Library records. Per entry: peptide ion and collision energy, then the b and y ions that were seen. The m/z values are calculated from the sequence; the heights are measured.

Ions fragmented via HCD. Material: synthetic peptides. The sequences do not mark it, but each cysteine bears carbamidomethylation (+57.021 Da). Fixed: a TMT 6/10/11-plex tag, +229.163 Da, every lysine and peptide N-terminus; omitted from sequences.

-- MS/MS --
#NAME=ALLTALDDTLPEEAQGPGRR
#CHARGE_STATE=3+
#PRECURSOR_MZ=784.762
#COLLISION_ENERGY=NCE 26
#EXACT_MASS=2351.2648
m/z | Relative | Annotation
---: | ---: | ---:
1256.73 | 67 | b10
1089.58 | 133 | b19^2
1042.60 | 333 | b8
1026.54 | 133 | y19^2
970.00 | 133 | y18^2
927.57 | 266 | b7
913.46 | 133 | y17^2
812.54 | 67 | b6
713.36 | 733 | y13^2
699.46 | 67 | b5
655.84 | 999 | y12^2
548.78 | 133 | y10^2
527.38 | 67 | b3
435.73 | 133 | y8^2
414.29 | 67 | b2
371.21 | 200 | y7^2
175.12 | 67 | y1

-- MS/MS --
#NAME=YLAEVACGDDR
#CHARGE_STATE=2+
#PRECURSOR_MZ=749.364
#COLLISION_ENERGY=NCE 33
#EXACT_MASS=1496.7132
m/z | Relative | Annotation
---: | ---: | ---:
1323.61 | 230 | b10
1208.58 | 400 | b9
1105.49 | 360 | y10
1093.55 | 20 | b8
1036.53 | 80 | b7
992.41 | 330 | y9
921.37 | 110 | y8
876.50 | 310 | b6
805.47 | 350 | b5
792.33 | 210 | y7
706.40 | 539 | b4
693.26 | 130 | y6
622.22 | 50 | y5
577.35 | 260 | b3
506.32 | 280 | b2
462.19 | 40 | y4
405.17 | 10 | y3
393.23 | 470 | b1
290.15 | 999 | y2
175.12 | 609 | y1

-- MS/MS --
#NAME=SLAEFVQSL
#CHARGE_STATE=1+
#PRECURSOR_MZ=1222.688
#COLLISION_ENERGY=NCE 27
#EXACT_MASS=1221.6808
m/z | Relative | Annotation
---: | ---: | ---:
1091.59 | 370 | b8
1004.56 | 699 | b7
906.49 | 10 | y8
876.50 | 999 | b6
777.43 | 699 | b5
630.37 | 490 | b4
501.32 | 200 | b3
430.29 | 140 | b2
347.19 | 10 | y3
317.20 | 60 | b1

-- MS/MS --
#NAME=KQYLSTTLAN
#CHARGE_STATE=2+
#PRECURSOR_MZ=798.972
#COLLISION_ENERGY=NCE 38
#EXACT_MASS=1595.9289
m/z | Relative | Annotation
---: | ---: | ---:
1393.85 | 12 | b8
1280.76 | 48 | b7
1179.71 | 48 | b6
1078.67 | 95 | b5
991.63 | 107 | b4
878.55 | 143 | b3
732.94 | 95 | b9^2
715.49 | 155 | b2
697.43 | 178 | b8^2
640.88 | 999 | b7^2
590.36 | 904 | b6^2
587.43 | 178 | b1
539.84 | 809 | b5^2
317.18 | 24 | y3
204.10 | 143 | y2
133.06 | 202 | y1

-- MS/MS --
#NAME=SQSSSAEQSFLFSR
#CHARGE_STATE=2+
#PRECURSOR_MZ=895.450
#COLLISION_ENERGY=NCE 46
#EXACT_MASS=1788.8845
m/z | Relative | Annotation
---: | ---: | ---:
1615.78 | 10 | b13
1345.64 | 30 | y12
1258.61 | 20 | y11
1171.57 | 30 | y10
1121.53 | 70 | b9
1084.54 | 30 | y9
1034.50 | 150 | b8
1013.51 | 30 | y8
906.44 | 509 | b7
884.46 | 100 | y7
777.39 | 629 | b6
756.40 | 90 | y6
706.36 | 779 | b5
669.37 | 90 | y5
619.32 | 490 | b4
532.29 | 490 | b3
522.30 | 150 | y4
445.26 | 609 | b2
409.22 | 200 | y3
317.20 | 889 | b1
262.15 | 270 | y2
175.12 | 999 | y1

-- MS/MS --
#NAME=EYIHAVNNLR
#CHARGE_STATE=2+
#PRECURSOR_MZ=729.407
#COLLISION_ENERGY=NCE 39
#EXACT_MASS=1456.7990
m/z | Relative | Annotation
---: | ---: | ---:
1283.69 | 140 | b9
1099.60 | 290 | y9
942.52 | 90 | b6
936.54 | 230 | y8
843.46 | 190 | b5
823.45 | 559 | y7
772.42 | 430 | b4
686.39 | 569 | y6
635.36 | 949 | b3
615.36 | 190 | y5
585.81 | 150 | b8^2
528.79 | 110 | b7^2
522.28 | 999 | b2
516.29 | 130 | y4
471.77 | 160 | b6^2
422.23 | 370 | b5^2
412.23 | 120 | y7^2
402.25 | 90 | y3
359.21 | 929 | b1
288.20 | 100 | y2
175.12 | 639 | y1

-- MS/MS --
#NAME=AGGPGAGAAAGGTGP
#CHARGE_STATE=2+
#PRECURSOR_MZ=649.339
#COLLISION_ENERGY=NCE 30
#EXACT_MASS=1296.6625
m/z | Relative | Annotation
---: | ---: | ---:
1182.61 | 169 | b14
1125.58 | 400 | b13
1024.54 | 307 | b12
967.52 | 446 | b11
910.49 | 814 | b10
839.46 | 830 | b9
768.42 | 615 | b8
697.38 | 261 | b7
569.32 | 154 | b5
530.26 | 46 | y7
459.22 | 92 | y6
415.25 | 108 | b3
388.18 | 123 | y5
358.23 | 31 | b2
331.16 | 61 | y4
301.21 | 46 | b1
274.14 | 231 | y3
173.09 | 999 | y2
116.07 | 477 | y1

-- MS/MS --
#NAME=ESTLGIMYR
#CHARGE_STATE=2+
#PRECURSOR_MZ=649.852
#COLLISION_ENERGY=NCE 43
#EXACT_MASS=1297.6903
m/z | Relative | Annotation
---: | ---: | ---:
1124.59 | 80 | b8
961.52 | 60 | b7
940.49 | 200 | y8
853.46 | 50 | y7
830.48 | 300 | b6
752.41 | 70 | y6
717.40 | 999 | b5
660.38 | 170 | b4
639.33 | 110 | y5
547.29 | 340 | b3
469.22 | 80 | y3
446.24 | 130 | b2
359.21 | 240 | b1
338.18 | 90 | y2
175.12 | 769 | y1

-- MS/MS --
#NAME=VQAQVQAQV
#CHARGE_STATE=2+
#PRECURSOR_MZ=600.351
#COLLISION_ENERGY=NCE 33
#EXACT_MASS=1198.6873
m/z | Relative | Annotation
---: | ---: | ---:
1082.62 | 20 | b8
954.56 | 280 | b7
883.52 | 500 | b6
755.46 | 609 | b5
656.39 | 999 | b4
528.33 | 230 | b3
457.30 | 180 | b2
445.24 | 20 | y4
329.24 | 50 | b1
317.18 | 80 | y3
246.14 | 140 | y2
118.09 | 10 | y1

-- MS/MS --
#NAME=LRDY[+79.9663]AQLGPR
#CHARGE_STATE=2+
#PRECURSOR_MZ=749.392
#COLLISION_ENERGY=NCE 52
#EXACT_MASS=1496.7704
m/z | Relative | Annotation
---: | ---: | ---:
1056.51 | 40 | b6
928.45 | 50 | b5
884.40 | 140 | y7
857.41 | 60 | b4
641.37 | 80 | y6
614.38 | 240 | b3
570.34 | 70 | y5
528.76 | 110 | b6^2
499.36 | 240 | b2
464.73 | 70 | b5^2
442.28 | 250 | y4
343.25 | 579 | b1
329.19 | 519 | y3
272.17 | 470 | y2
175.12 | 999 | y1

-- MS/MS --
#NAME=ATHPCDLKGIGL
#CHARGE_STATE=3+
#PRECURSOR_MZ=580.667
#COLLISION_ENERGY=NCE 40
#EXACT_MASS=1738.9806
m/z | Relative | Annotation
---: | ---: | ---:
1201.68 | 70 | y9
1104.63 | 120 | y8
1024.51 | 20 | b7
944.60 | 140 | y7
911.42 | 60 | b6
829.57 | 130 | y6
720.40 | 20 | y11^2
719.90 | 30 | b9^2
716.49 | 170 | y5
691.39 | 20 | b8^2
601.34 | 30 | y9^2
539.31 | 999 | b3
512.76 | 40 | b7^2
456.22 | 310 | b6^2
415.29 | 70 | y6^2
402.26 | 939 | b2
398.70 | 60 | b5^2
359.23 | 20 | y4
318.69 | 10 | b4^2
302.21 | 30 | y3
301.21 | 280 | b1
270.16 | 110 | b3^2
189.12 | 50 | y2
132.10 | 30 | y1

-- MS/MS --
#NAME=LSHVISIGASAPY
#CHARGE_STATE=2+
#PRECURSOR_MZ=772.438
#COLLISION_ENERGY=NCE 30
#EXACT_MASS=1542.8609
m/z | Relative | Annotation
---: | ---: | ---:
1265.74 | 50 | b11
1194.70 | 50 | b10
1107.67 | 60 | b9
1036.64 | 40 | b8
979.61 | 40 | b7
866.53 | 80 | b6
779.50 | 190 | b5
681.90 | 30 | b12^2
666.41 | 190 | b4
633.37 | 30 | b11^2
597.86 | 70 | b10^2
567.35 | 110 | b3
554.34 | 180 | b9^2
518.82 | 390 | b8^2
490.31 | 20 | b7^2
433.77 | 290 | b6^2
430.29 | 10 | b2
350.17 | 70 | y3
343.25 | 20 | b1
279.13 | 999 | y2
182.08 | 70 | y1